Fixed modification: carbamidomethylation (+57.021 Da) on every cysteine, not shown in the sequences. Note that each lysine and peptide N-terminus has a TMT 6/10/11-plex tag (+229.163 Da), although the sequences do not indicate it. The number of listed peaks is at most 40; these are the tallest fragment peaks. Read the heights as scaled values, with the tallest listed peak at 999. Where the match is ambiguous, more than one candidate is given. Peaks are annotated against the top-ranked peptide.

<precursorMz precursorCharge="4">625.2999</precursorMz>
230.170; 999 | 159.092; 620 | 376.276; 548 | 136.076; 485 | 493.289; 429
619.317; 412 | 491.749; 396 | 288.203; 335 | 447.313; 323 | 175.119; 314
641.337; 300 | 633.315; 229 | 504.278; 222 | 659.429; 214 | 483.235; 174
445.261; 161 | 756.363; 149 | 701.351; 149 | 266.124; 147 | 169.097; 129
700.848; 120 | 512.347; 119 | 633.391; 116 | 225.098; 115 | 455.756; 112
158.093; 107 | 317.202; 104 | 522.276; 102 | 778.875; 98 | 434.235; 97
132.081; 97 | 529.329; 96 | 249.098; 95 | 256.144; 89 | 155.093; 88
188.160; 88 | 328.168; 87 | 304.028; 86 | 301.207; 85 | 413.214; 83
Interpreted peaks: 136.076 Y immonium, 158.093 y1-NH3, 159.092 W immonium, 175.119 y1, 225.098 int HS, 230.170 cleaved tag, 266.124 int QH, 288.203 y2, 317.202 b1, 328.168 b6(3+), 434.235 b5(2+), 445.261 b2, 483.235 b6-NH3(2+), 491.749 b6(2+), 504.278 y4, 633.315 b8(2+), 641.337 y5, 756.363 y6, 778.875 b10(2+)
Proposed peptides:
  SQHERDPWYQWDHSELR: 0.99
Modified residues: only the fixed ones
Chemical formula: C108[13C]4H157N32[15N]O33
Monoisotopic mass: 2497.1726 Da
Share of listed intensity explained: 59%
Backbone bonds with an ion: 11 of 16
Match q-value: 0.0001
Order not fixed by the main ion series: H3-R5, P7-W8, Y9-Q10, S14-E15

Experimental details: The sample comes from Mus musculus. Liver lysed in urea/CHAPS buffer, desalted, TMT-10-plex labelled; nano-UPLC (C18, 150 min gradient) on Q Exactive HF; search against mouse UniProt in ProteomeDiscoverer 2.2. Experimental condition: material: liver. Protein digestion was performed with trypsin. Measurements were performed with Q Exactive HF as the instrument.